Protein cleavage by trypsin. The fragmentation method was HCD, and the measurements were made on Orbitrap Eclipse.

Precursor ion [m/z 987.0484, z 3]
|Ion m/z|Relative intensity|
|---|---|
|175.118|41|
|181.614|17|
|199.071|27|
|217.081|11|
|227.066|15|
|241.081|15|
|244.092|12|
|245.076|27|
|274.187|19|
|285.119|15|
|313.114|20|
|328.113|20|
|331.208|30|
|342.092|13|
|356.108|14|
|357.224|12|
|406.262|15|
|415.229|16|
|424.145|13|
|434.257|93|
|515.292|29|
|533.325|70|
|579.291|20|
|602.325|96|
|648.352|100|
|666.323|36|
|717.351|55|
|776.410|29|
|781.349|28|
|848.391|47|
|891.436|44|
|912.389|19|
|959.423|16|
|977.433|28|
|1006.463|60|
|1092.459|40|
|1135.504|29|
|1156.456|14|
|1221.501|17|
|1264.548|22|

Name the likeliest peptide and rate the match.
[TMTpro]-EVDQDDEENS[Phospho]EEDEMDSGTM[Oxidation]VR (confident, 99%)

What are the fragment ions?
y1+	175.118
internal DE-CO	217.081
internal DE-H2O	227.066
internal DQ	244.092
internal DE	245.076
y2+	274.187
y3-CH4SO+	357.224
a1+	406.262
b1+	434.257
y5-CH4SO+	515.292
b2+	533.325
y5+	579.291
y6-CH4SO+	602.325
b3+	648.352
y6+	666.323
y7-CH4SO+	717.351
b4+	776.410
y7+	781.349
y8-CH4SO+	848.391
b5+	891.436
y8+	912.389
y9-CH4SO+	977.433
b6+	1006.463
y10-CH4SO+	1092.459
b7+	1135.504
y10+	1156.456
y11-CH4SO+	1221.501
b8+	1264.548